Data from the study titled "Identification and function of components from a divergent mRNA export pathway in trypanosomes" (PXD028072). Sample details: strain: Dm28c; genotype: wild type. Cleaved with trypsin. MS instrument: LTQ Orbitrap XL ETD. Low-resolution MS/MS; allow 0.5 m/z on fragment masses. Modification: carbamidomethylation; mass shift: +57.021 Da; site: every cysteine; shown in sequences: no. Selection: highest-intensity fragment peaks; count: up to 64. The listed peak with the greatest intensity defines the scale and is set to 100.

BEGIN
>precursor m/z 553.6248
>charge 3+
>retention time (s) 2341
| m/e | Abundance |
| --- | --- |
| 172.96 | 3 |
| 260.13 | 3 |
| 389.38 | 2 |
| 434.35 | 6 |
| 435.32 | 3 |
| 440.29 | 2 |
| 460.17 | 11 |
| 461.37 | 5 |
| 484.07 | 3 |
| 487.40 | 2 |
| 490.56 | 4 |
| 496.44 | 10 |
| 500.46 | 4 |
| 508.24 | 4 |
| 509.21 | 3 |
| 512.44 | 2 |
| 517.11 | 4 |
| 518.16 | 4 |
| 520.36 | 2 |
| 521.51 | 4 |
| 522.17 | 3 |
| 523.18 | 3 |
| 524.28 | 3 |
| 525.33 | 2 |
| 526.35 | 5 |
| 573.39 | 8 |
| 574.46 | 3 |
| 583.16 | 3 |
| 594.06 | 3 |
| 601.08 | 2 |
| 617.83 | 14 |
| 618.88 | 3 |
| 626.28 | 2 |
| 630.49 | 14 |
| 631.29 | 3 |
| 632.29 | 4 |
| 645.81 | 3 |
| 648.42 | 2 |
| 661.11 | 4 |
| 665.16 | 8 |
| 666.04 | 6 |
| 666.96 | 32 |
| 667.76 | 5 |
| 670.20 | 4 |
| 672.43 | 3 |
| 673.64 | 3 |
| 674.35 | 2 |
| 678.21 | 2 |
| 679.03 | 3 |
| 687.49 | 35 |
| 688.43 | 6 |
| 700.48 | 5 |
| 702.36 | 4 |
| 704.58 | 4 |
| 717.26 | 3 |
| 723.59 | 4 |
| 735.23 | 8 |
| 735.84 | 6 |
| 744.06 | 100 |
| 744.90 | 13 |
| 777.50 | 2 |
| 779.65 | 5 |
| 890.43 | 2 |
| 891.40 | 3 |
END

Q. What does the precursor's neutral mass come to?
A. Applying (m/z − 1.00728) × 3 yields 1657.853 Da.

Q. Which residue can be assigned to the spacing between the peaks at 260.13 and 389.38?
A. The peaks are 129.25 apart, matching glutamate (E) with residue mass 129.04.

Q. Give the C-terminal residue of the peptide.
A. Lysine, K.

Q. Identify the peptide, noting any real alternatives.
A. TALNGKEENEIAELK [99%]

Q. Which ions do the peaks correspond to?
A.
744.06 y13++
687.49 y12++
630.49 y11++
460.17 y4
496.44 y13+++
573.39 y5
461.37 y4 isotope
702.36 y6
574.46 y5 isotope
172.96 b2
260.13 y2
389.38 y3